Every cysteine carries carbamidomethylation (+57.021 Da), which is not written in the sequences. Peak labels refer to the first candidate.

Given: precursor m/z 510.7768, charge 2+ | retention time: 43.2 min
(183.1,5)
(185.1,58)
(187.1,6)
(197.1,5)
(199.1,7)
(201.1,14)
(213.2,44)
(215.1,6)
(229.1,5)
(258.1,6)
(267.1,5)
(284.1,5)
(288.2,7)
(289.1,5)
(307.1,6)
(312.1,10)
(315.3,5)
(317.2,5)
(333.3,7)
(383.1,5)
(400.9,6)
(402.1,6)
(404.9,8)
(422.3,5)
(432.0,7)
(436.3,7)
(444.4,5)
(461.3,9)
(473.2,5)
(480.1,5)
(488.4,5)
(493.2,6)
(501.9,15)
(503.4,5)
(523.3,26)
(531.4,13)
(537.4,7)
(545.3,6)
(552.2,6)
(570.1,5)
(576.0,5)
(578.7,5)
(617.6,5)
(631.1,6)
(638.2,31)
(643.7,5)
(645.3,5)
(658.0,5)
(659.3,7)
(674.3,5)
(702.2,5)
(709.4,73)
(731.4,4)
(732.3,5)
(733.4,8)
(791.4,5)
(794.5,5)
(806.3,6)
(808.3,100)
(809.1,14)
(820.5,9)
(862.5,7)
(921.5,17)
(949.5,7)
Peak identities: y7 (808.3), y6 (709.4), a2 (185.1), b2 (213.2), y5 (638.2), y4 (523.3), y8 (921.5), precursor-H2O++ (501.9), b3 (312.1), y8++ (461.3), y3 (436.3), b7 (732.3), y7-NH3 (791.4)
First choice: VLVADSFNR [99%]
Mods: none | Formula: C45H73N13O14 | Explained intensity: 56% | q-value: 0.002 | Protein: Translation initiation factor eIF2B subunit epsilon (Eif2b5, Q8CHW4) | Precursor neutral mass: 1019.539 Da

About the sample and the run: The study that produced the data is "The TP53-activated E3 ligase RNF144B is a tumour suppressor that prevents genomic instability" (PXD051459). Organism: Mus musculus. Conditions of this sample: material: oncogene-expressing (E1A, HRas G12V) mouse embryonic fibroblasts; genotype: control shRNA (Renilla); medium: DMEM with 10% FBS. The proteins underwent trypsin digestion. Fragmentation by HCD; spectra measured on Orbitrap Eclipse. Expect fragment mass errors of up to 0.5 m/z.